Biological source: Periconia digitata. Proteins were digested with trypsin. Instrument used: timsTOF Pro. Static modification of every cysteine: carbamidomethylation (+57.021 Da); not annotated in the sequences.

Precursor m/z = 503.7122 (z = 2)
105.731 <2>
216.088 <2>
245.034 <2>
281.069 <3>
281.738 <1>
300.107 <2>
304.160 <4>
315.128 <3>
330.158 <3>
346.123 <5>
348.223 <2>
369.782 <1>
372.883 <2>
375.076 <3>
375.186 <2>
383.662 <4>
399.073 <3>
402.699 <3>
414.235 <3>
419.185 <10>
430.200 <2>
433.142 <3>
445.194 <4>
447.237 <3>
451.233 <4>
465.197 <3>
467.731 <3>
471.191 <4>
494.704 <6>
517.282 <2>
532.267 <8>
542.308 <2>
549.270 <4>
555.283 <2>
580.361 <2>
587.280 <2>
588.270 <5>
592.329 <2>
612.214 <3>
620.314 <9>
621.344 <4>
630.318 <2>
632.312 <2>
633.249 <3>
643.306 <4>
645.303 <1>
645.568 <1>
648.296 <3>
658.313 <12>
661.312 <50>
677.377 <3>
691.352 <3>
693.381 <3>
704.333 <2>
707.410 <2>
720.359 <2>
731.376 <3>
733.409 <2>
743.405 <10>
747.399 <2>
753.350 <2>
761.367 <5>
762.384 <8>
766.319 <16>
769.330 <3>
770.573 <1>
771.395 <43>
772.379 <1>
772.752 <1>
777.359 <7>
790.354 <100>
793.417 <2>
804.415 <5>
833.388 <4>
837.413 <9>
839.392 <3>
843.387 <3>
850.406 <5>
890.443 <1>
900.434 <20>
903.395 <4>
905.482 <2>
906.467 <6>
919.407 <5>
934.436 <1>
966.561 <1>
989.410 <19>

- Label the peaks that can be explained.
  304.160 is y2; 419.185 is y3; 532.267 is y4; 661.312 is y5; 790.354 is y6; 346.123 is b3; 643.306 is y5-H2O

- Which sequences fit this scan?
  {"SEEEIDER": "near certain"}

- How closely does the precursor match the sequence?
  theoretical_mz=503.7198; error=-15.1 ppm.

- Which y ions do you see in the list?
  y2, y3, y4, y5 and y6.